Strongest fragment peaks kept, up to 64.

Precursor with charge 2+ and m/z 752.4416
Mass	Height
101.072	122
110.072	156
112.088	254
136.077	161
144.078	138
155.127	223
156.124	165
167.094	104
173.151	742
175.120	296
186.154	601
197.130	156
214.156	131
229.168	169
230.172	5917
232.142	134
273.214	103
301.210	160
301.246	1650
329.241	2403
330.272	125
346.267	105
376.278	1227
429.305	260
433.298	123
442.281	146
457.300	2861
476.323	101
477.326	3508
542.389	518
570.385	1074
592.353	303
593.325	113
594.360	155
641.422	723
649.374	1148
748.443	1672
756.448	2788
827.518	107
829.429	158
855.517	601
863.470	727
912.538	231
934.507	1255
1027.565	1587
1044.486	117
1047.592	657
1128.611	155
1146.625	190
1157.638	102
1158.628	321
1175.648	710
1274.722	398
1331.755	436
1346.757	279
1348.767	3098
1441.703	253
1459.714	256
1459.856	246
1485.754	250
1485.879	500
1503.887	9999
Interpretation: (tmt)-VQIADVGDTK(tmt)
Confidence: high, 99%
Alternatives: -
Modified residues: a TMT 6/10/11-plex tag on the N-terminus and a TMT 6/10/11-plex tag on K10
Precursor mass error: -1.6 ppm
Intensity explained: 80%
Bond coverage: 9 of 9
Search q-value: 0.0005
Protein match: DNA-directed RNA polymerase subunit beta' (rpoC, Q0K607)
Location: 1270-1279
Taxon: Cupriavidus necator
Neutral mass: 1502.869 Da
Explained peaks:
mz,ion
101.072,Q immonium
230.172,intact tag
301.246,a1+
329.241,b1+
376.278,y1+
429.305,a2+
457.300,b2+
477.326,y2+
542.389,a3+
570.385,b3+
592.353,y3+
641.422,b4+
649.374,y4+
748.443,y5+
756.448,b5+
827.518,a6+
855.517,b6+
863.470,y6+
912.538,b7+
934.507,y7+
1027.565,b8+
1047.592,y8+
1128.611,b9+
1157.638,y9-H2O+
1158.628,y9-NH3+
1175.648,y9+
1503.887,p+

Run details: The sample originates from Cupriavidus necator H16. The sample: strain: H16; material: cells. The protease used was trypsin. These spectra were measured on Q Exactive. Charge deconvolution was applied to those fragments whose charge was readable.